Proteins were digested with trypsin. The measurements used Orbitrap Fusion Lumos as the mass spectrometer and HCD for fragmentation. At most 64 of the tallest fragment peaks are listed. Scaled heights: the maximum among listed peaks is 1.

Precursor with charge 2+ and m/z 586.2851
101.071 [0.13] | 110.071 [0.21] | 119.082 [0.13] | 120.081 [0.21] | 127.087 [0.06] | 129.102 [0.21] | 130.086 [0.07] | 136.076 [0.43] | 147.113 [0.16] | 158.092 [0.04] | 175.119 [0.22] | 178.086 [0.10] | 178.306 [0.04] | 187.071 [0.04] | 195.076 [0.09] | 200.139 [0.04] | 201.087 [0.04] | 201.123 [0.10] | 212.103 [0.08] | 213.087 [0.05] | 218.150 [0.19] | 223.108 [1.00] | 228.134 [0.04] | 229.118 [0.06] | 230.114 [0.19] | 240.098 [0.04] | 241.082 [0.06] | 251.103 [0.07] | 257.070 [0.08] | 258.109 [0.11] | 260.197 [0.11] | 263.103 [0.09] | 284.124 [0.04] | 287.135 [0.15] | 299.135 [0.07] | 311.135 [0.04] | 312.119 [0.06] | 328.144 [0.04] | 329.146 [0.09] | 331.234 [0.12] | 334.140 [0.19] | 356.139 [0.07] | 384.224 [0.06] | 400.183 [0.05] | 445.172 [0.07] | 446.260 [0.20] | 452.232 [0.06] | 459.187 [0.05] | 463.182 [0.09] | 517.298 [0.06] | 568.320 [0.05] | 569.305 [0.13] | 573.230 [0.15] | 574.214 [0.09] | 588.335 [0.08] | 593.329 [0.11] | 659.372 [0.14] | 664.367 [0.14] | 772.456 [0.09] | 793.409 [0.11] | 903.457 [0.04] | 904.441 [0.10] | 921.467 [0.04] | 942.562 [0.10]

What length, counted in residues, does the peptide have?
Peptide length = 10 residues.

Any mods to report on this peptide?
Nope.

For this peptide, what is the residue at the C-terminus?
Residue: lysine (K).

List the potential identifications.
SYQEAFDIAK (high)

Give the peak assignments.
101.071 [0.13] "imm(Q)" | 110.071 [0.21] "unassigned" | 119.082 [0.13] "unassigned" | 120.081 [0.21] "imm(F)" | 127.087 [0.06] "unassigned" | 129.102 [0.21] "y(1)-H2O" | 130.086 [0.07] "y(1)-NH3" | 136.076 [0.43] "imm(Y)" | 147.113 [0.16] "y(1)" | 158.092 [0.04] "unassigned" | 175.119 [0.22] "unassigned" | 178.086 [0.10] "unassigned" | 178.306 [0.04] "unassigned" | 187.071 [0.04] "unassigned" | 195.076 [0.09] "unassigned" | 200.139 [0.04] "y(2)-H2O" | 201.087 [0.04] "EA internal" | 201.123 [0.10] "y(2)-NH3" | 212.103 [0.08] "unassigned" | 213.087 [0.05] "unassigned" | 218.150 [0.19] "y(2)" | 223.108 [1.00] "a(2)" | 228.134 [0.04] "unassigned" | 229.118 [0.06] "DI internal" | 230.114 [0.19] "unassigned" | 240.098 [0.04] "QE-H2O internal" | 241.082 [0.06] "unassigned" | 251.103 [0.07] "b(2)" | 257.070 [0.08] "unassigned" | 258.109 [0.11] "QE internal" | 260.197 [0.11] "unassigned" | 263.103 [0.09] "FD internal" | 284.124 [0.04] "unassigned" | 287.135 [0.15] "unassigned" | 299.135 [0.07] "unassigned" | 311.135 [0.04] "QEA-H2O internal" | 312.119 [0.06] "unassigned" | 328.144 [0.04] "unassigned" | 329.146 [0.09] "QEA internal" | 331.234 [0.12] "y(3)" | 334.140 [0.19] "AFD internal" | 356.139 [0.07] "unassigned" | 384.224 [0.06] "unassigned" | 400.183 [0.05] "unassigned" | 445.172 [0.07] "unassigned" | 446.260 [0.20] "y(4)" | 452.232 [0.06] "y(8)-H2O^2" | 459.187 [0.05] "unassigned" | 463.182 [0.09] "EAFD internal" | 517.298 [0.06] "unassigned" | 568.320 [0.05] "unassigned" | 569.305 [0.13] "unassigned" | 573.230 [0.15] "unassigned" | 574.214 [0.09] "unassigned" | 588.335 [0.08] "unassigned" | 593.329 [0.11] "y(5)" | 659.372 [0.14] "unassigned" | 664.367 [0.14] "y(6)" | 772.456 [0.09] "unassigned" | 793.409 [0.11] "y(7)" | 903.457 [0.04] "y(8)-H2O" | 904.441 [0.10] "y(8)-NH3" | 921.467 [0.04] "y(8)" | 942.562 [0.10] "unassigned"
Likely interfering peptide: TQGLIAAAGEIK (2+), giving b(2) 230.114, y(2) 260.197, b(3) 287.135, y(5) 517.298, y(6) 588.335, y(7) 659.372, y(8) 772.456, y(10) 942.562